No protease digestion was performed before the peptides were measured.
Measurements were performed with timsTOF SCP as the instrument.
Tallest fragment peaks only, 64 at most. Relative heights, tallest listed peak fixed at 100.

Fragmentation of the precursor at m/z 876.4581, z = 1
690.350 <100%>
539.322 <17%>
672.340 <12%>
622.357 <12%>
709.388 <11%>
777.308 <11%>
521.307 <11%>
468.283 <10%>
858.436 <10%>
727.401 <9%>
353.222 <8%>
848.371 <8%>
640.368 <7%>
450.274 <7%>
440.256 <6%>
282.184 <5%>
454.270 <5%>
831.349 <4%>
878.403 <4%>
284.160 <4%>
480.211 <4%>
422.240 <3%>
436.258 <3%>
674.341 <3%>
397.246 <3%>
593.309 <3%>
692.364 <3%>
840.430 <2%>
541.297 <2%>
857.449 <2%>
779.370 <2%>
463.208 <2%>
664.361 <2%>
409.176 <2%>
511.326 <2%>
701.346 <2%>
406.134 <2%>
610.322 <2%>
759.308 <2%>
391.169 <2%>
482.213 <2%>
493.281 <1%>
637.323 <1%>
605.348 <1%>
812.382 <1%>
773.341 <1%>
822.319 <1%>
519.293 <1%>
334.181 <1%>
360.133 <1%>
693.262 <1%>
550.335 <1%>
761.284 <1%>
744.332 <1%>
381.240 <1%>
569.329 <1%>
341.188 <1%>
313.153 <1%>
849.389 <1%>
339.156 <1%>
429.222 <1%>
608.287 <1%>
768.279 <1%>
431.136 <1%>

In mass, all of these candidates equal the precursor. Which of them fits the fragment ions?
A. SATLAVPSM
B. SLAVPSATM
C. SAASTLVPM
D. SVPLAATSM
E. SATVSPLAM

Candidate D. A count of matched b and y ions gives 2 for A, 3 for B, 1 for C, 9 for D and 2 for E.

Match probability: 99%
Fragment ions: [(282.184, "int. PLA"), (284.160, "b3"), (353.222, "int. PLAA"), (391.169, "y4-H2O"), (397.246, "b4"), (409.176, "y4"), (450.274, "b5-H2O"), (454.270, "int. PLAAT"), (468.283, "b5"), (480.211, "y5"), (511.326, "a6"), (521.307, "b6-H2O"), (539.322, "b6"), (541.297, "int. PLAATS"), (622.357, "b7-H2O"), (640.368, "b7"), (672.340, "y7-H2O"), (690.350, "y7"), (709.388, "b8-H2O"), (727.401, "b8"), (858.436, "precursor-H2O")]